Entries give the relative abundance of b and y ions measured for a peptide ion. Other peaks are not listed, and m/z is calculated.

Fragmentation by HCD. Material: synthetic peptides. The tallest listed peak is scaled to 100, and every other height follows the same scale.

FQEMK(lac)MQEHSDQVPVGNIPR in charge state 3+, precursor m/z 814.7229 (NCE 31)
- moz: 752.441 i: 100 assignment: y7
- moz: 276.134 i: 44 assignment: b2
- moz: 1084.017 i: 30 assignment: y18²⁺
- moz: 556.320 i: 18 assignment: y5
- moz: 376.724 i: 17 assignment: y7²⁺
- moz: 853.918 i: 17 assignment: y15²⁺
- moz: 405.177 i: 15 assignment: b3
- moz: 1019.496 i: 14 assignment: y17²⁺
- moz: 272.172 i: 13 assignment: y2
- moz: 175.119 i: 12 assignment: y1
- moz: 1181.627 i: 10 assignment: y11
- moz: 953.976 i: 10 assignment: y16²⁺
- moz: 851.510 i: 7 assignment: y8
- moz: 655.389 i: 5 assignment: y6
- moz: 631.271 i: 5 assignment: b9²⁺
- moz: 979.568 i: 5 assignment: y9
- moz: 1447.729 i: 5 assignment: y13
- moz: 1094.595 i: 4 assignment: y10
- moz: 1318.686 i: 4 assignment: y12
- moz: 659.847 i: 2 assignment: y12²⁺
- moz: 536.217 i: 2 assignment: b4
- moz: 1463.593 i: 2 assignment: b11
- moz: 796.329 i: 2 assignment: b12²⁺
- moz: 732.300 i: 2 assignment: b11²⁺
- moz: 385.256 i: 2 assignment: y3
- moz: 736.333 i: 2 assignment: b5
- moz: 499.299 i: 2 assignment: y4
- moz: 1690.720 i: 1 assignment: b13
- moz: 490.288 i: 1 assignment: y9²⁺
- moz: 788.397 i: 1 assignment: y14²⁺
- moz: 995.432 i: 1 assignment: b7
- moz: 1575.787 i: 1 assignment: y14
- moz: 1261.534 i: 1 assignment: b9
- moz: 1591.652 i: 1 assignment: b12
- moz: 867.374 i: 1 assignment: b6
- moz: 1706.828 i: 1 assignment: y15
- moz: 1148.047 i: 1 assignment: y19²⁺
- moz: 724.368 i: 1 assignment: y13²⁺

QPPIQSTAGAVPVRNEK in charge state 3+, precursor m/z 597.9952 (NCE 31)
- moz: 742.421 i: 100 assignment: y6
- moz: 147.113 i: 35 assignment: y1
- moz: 783.934 i: 26 assignment: y15²⁺
- moz: 614.836 i: 24 assignment: y12²⁺
- moz: 371.714 i: 22 assignment: y6²⁺
- moz: 969.548 i: 16 assignment: y9
- moz: 841.489 i: 14 assignment: y7
- moz: 678.865 i: 11 assignment: y13²⁺
- moz: 485.277 i: 11 assignment: y9²⁺
- moz: 520.796 i: 8 assignment: y10²⁺
- moz: 571.320 i: 7 assignment: y11²⁺
- moz: 1228.664 i: 7 assignment: y12
- moz: 735.407 i: 6 assignment: y14²⁺
- moz: 226.119 i: 3 assignment: b2
- moz: 390.198 i: 3 assignment: y3
- moz: 912.526 i: 3 assignment: y8
- moz: 1141.632 i: 3 assignment: y11
- moz: 880.452 i: 3 assignment: b9
- moz: 436.255 i: 2 assignment: b4
- moz: 421.248 i: 2 assignment: y7²⁺
- moz: 1040.585 i: 2 assignment: y10
- moz: 276.155 i: 1 assignment: y2
- moz: 1356.723 i: 1 assignment: y13

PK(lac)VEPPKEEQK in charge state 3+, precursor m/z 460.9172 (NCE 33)
- moz: 526.287 i: 100 assignment: b4
- moz: 298.176 i: 52 assignment: b2
- moz: 428.232 i: 48 assignment: y7²⁺
- moz: 397.245 i: 41 assignment: b3
- moz: 758.404 i: 33 assignment: y6
- moz: 855.457 i: 25 assignment: y7
- moz: 623.340 i: 23 assignment: b5
- moz: 533.257 i: 22 assignment: y4
- moz: 661.352 i: 18 assignment: y5
- moz: 147.113 i: 18 assignment: y1
- moz: 379.706 i: 11 assignment: y6²⁺
- moz: 275.171 i: 11 assignment: y2
- moz: 553.790 i: 10 assignment: b9²⁺
- moz: 489.269 i: 7 assignment: b8²⁺
- moz: 404.214 i: 5 assignment: y3
- moz: 642.346 i: 5 assignment: y10²⁺
- moz: 720.393 i: 4 assignment: b6
- moz: 263.647 i: 4 assignment: b4²⁺
- moz: 984.500 i: 4 assignment: y8
- moz: 312.174 i: 3 assignment: b5²⁺
- moz: 424.747 i: 2 assignment: b7²⁺
- moz: 617.819 i: 2 assignment: b10²⁺
- moz: 542.288 i: 2 assignment: y9²⁺
- moz: 360.700 i: 1 assignment: b6²⁺
- moz: 977.530 i: 1 assignment: b8
- moz: 1083.568 i: 1 assignment: y9
- moz: 331.179 i: 1 assignment: y5²⁺
- moz: 1106.573 i: 1 assignment: b9
- moz: 848.488 i: 1 assignment: b7

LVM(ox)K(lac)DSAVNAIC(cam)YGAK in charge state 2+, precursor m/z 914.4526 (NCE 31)
- moz: 360.195 i: 100 assignment: b3
- moz: 213.160 i: 83 assignment: b2
- moz: 147.113 i: 77 assignment: y1
- moz: 438.235 i: 67 assignment: y4
- moz: 675.338 i: 50 assignment: b5
- moz: 275.171 i: 47 assignment: y3
- moz: 218.150 i: 32 assignment: y2
- moz: 560.311 i: 26 assignment: b4
- moz: 448.718 i: 15 assignment: y8²⁺
- moz: 805.881 i: 12 assignment: b14²⁺
- moz: 1610.755 i: 8 assignment: b14
- moz: 777.371 i: 7 assignment: b13²⁺
- moz: 634.801 i: 6 assignment: y12²⁺
- moz: 533.771 i: 4 assignment: y10²⁺

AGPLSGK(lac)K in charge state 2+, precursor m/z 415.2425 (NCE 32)
- moz: 491.282 i: 100 assignment: y4
- moz: 351.213 i: 51 assignment: y6²⁺
- moz: 226.119 i: 35 assignment: b3
- moz: 604.366 i: 29 assignment: y5
- moz: 404.250 i: 28 assignment: y3
- moz: 129.066 i: 22 assignment: b2
- moz: 147.113 i: 19 assignment: y1
- moz: 347.229 i: 10 assignment: y2
- moz: 701.419 i: 8 assignment: y6
- moz: 379.724 i: 7 assignment: y7²⁺
- moz: 758.441 i: 3 assignment: y7
- moz: 339.203 i: 3 assignment: b4
- moz: 426.235 i: 1 assignment: b5
- moz: 683.372 i: 1 assignment: b7
- moz: 302.687 i: 1 assignment: y5²⁺
- moz: 483.256 i: 1 assignment: b6

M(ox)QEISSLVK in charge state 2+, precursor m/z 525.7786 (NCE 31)
- moz: 904.444 i: 100 assignment: b8
- moz: 147.113 i: 28 assignment: y1
- moz: 518.228 i: 25 assignment: b4
- moz: 646.413 i: 17 assignment: y6
- moz: 775.456 i: 11 assignment: y7
- moz: 533.329 i: 11 assignment: y5
- moz: 276.101 i: 8 assignment: b2
- moz: 405.144 i: 6 assignment: b3
- moz: 246.181 i: 6 assignment: y2
- moz: 446.297 i: 2 assignment: y4
- moz: 359.265 i: 2 assignment: y3

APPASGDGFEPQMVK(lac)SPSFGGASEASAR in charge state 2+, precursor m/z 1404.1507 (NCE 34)
- moz: 1223.565 i: 100 assignment: y13
- moz: 1136.533 i: 86 assignment: y12
- moz: 175.119 i: 81 assignment: y1
- moz: 1423.681 i: 79 assignment: y14
- moz: 800.357 i: 54 assignment: b9
- moz: 266.150 i: 49 assignment: b3
- moz: 169.097 i: 43 assignment: b2

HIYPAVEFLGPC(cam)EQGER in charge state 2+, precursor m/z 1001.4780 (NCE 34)
- moz: 1588.742 i: 100 assignment: y14
- moz: 251.150 i: 60 assignment: b2
- moz: 1751.806 i: 47 assignment: y15
- moz: 932.389 i: 39 assignment: y8
- moz: 175.119 i: 34 assignment: y1
- moz: 414.214 i: 32 assignment: b3
- moz: 1321.584 i: 29 assignment: y11
- moz: 1192.542 i: 26 assignment: y10
- moz: 875.368 i: 17 assignment: y7
- moz: 1491.690 i: 16 assignment: y13
- moz: 1045.473 i: 15 assignment: y9
- moz: 1420.653 i: 13 assignment: y12
- moz: 489.242 i: 9 assignment: y4
- moz: 1864.890 i: 4 assignment: y16
- moz: 361.183 i: 3 assignment: y3
- moz: 681.372 i: 3 assignment: b6
- moz: 1070.567 i: 2 assignment: b9
- moz: 810.414 i: 2 assignment: b7

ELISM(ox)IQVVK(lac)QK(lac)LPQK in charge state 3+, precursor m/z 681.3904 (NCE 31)
- moz: 372.224 i: 100 assignment: y3
- moz: 1013.599 i: 40 assignment: y7
- moz: 813.483 i: 34 assignment: y6
- moz: 243.134 i: 28 assignment: b2
- moz: 147.113 i: 26 assignment: y1
- moz: 485.308 i: 26 assignment: y4
- moz: 685.424 i: 23 assignment: y5
- moz: 1112.667 i: 14 assignment: y8
- moz: 507.303 i: 11 assignment: y7²⁺
- moz: 930.496 i: 11 assignment: b8
- moz: 590.285 i: 10 assignment: b5
- moz: 703.370 i: 10 assignment: b6
- moz: 831.428 i: 9 assignment: b7
- moz: 275.171 i: 8 assignment: y2
- moz: 1211.736 i: 7 assignment: y9
- moz: 443.250 i: 6 assignment: b4
- moz: 1029.565 i: 2 assignment: b9
- moz: 1339.794 i: 2 assignment: y10
- moz: 670.401 i: 2 assignment: y10²⁺
- moz: 1357.740 i: 2 assignment: b11
- moz: 1229.681 i: 1 assignment: b10
- moz: 726.943 i: 1 assignment: y11²⁺
- moz: 1452.878 i: 1 assignment: y11

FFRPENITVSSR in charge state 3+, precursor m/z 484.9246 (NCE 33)
- moz: 791.383 i: 100 assignment: b6
- moz: 549.299 i: 98 assignment: y5
- moz: 448.251 i: 80 assignment: y4
- moz: 349.183 i: 62 assignment: y3
- moz: 677.341 i: 30 assignment: b5
- moz: 175.119 i: 26 assignment: y1
- moz: 653.349 i: 15 assignment: y11²⁺
- moz: 451.245 i: 13 assignment: b3
- moz: 579.815 i: 13 assignment: y10²⁺
- moz: 904.468 i: 11 assignment: b7
- moz: 396.195 i: 9 assignment: b6²⁺
- moz: 662.383 i: 7 assignment: y6
- moz: 905.469 i: 6 assignment: y8
- moz: 262.151 i: 5 assignment: y2
- moz: 1002.521 i: 4 assignment: y9
- moz: 1005.515 i: 3 assignment: b8
- moz: 295.144 i: 3 assignment: b2
- moz: 452.737 i: 3 assignment: b7²⁺
- moz: 503.261 i: 2 assignment: b8²⁺
- moz: 339.174 i: 2 assignment: b5²⁺
- moz: 776.426 i: 2 assignment: y7
- moz: 275.153 i: 1 assignment: y5²⁺
- moz: 224.629 i: 1 assignment: y4²⁺

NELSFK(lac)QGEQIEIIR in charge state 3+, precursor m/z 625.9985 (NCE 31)
- moz: 175.119 i: 100 assignment: y1
- moz: 530.330 i: 57 assignment: y4
- moz: 357.177 i: 52 assignment: b3
- moz: 244.093 i: 51 assignment: b2
- moz: 643.414 i: 47 assignment: y5
- moz: 771.472 i: 46 assignment: y6
- moz: 957.536 i: 43 assignment: y8
- moz: 591.277 i: 30 assignment: b5
- moz: 1085.595 i: 28 assignment: y9
- moz: 401.287 i: 25 assignment: y3
- moz: 288.203 i: 21 assignment: y2
- moz: 396.200 i: 20 assignment: b6²⁺
- moz: 479.272 i: 19 assignment: y8²⁺
- moz: 444.209 i: 17 assignment: b4
- moz: 460.230 i: 10 assignment: b7²⁺
- moz: 322.211 i: 4 assignment: y5²⁺
- moz: 643.359 i: 3 assignment: y10²⁺
- moz: 900.515 i: 3 assignment: y7
- moz: 543.301 i: 3 assignment: y9²⁺
- moz: 1285.711 i: 2 assignment: y10
- moz: 919.452 i: 2 assignment: b7
- moz: 791.393 i: 2 assignment: b6

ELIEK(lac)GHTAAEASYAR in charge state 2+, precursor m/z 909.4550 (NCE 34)
- moz: 1133.533 i: 100 assignment: y11
- moz: 939.453 i: 66 assignment: y9
- moz: 243.134 i: 60 assignment: b2
- moz: 838.405 i: 47 assignment: y8
- moz: 1076.512 i: 36 assignment: y10
- moz: 1333.650 i: 34 assignment: y12
- moz: 1462.692 i: 31 assignment: y13
- moz: 567.289 i: 30 assignment: y5
- moz: 767.368 i: 28 assignment: y7
- moz: 175.119 i: 20 assignment: y1
- moz: 667.328 i: 17 assignment: y12²⁺
- moz: 696.331 i: 13 assignment: y6
- moz: 496.251 i: 12 assignment: y4
- moz: 788.392 i: 12 assignment: y14²⁺
- moz: 356.218 i: 11 assignment: b3
- moz: 731.850 i: 11 assignment: y13²⁺
- moz: 538.760 i: 7 assignment: y10²⁺
- moz: 409.219 i: 6 assignment: y3
- moz: 879.457 i: 5 assignment: b7
- moz: 485.261 i: 5 assignment: b4
- moz: 1575.776 i: 5 assignment: y14
- moz: 246.156 i: 5 assignment: y2
- moz: 980.505 i: 4 assignment: b8
- moz: 1122.579 i: 3 assignment: b10
- moz: 844.934 i: 2 assignment: y15²⁺
- moz: 1251.622 i: 2 assignment: b11
- moz: 1322.659 i: 2 assignment: b12
- moz: 1051.542 i: 2 assignment: b9
- moz: 742.398 i: 2 assignment: b6
- moz: 685.377 i: 2 assignment: b5

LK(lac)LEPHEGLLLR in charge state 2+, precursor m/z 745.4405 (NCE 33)
- moz: 934.547 i: 100 assignment: y8
- moz: 314.207 i: 59 assignment: b2
- moz: 1176.674 i: 47 assignment: y10
- moz: 1063.589 i: 25 assignment: y9
- moz: 467.777 i: 20 assignment: y8²⁺
- moz: 427.292 i: 19 assignment: b3
- moz: 571.393 i: 14 assignment: y5
- moz: 700.435 i: 10 assignment: y6
- moz: 419.251 i: 10 assignment: y7²⁺
- moz: 688.898 i: 9 assignment: y11²⁺
- moz: 175.119 i: 8 assignment: y1
- moz: 837.494 i: 7 assignment: y7
- moz: 556.334 i: 4 assignment: b4
- moz: 588.840 i: 3 assignment: y10²⁺
- moz: 288.203 i: 3 assignment: y2
- moz: 401.287 i: 2 assignment: y3
- moz: 1376.790 i: 2 assignment: y11
- moz: 790.446 i: 2 assignment: b6
- moz: 1202.678 i: 2 assignment: b10
- moz: 1089.594 i: 1 assignment: b9
- moz: 1315.762 i: 1 assignment: b11
- moz: 514.371 i: 1 assignment: y4
- moz: 976.510 i: 1 assignment: b8
- moz: 532.298 i: 1 assignment: y9²⁺
- moz: 919.488 i: 1 assignment: b7